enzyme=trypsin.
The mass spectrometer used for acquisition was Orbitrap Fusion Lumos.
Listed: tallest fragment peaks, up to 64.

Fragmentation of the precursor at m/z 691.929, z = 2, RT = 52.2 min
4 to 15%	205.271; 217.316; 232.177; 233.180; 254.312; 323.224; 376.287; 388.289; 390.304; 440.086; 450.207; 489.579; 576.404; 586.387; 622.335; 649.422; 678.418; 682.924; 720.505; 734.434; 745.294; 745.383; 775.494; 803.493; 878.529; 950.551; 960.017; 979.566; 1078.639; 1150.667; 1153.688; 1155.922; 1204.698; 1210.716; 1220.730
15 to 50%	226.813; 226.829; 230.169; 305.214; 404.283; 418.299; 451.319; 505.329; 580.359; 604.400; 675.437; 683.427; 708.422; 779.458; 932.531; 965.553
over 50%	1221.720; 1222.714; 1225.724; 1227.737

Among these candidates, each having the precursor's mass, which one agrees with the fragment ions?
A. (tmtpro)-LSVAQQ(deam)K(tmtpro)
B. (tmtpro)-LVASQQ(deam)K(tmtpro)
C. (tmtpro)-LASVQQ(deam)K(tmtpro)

It is A, (tmtpro)-LSVAQQ(deam)K(tmtpro). Compare the matched b and y ions: 12 for A, 8 for B and 8 for C.

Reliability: near certain, 99%
Peaks accounted for:
305.21 tag ion
390.30 a1
418.30 b1
451.32 y1
505.33 b2
576.40 a3
580.36 y2
586.39 b3-H2O
604.40 b3
675.44 b4
682.92 precursor-H2O(2+)
708.42 y3
775.49 a5
779.46 y4
803.49 b5
878.53 y5
932.53 b6
965.55 y6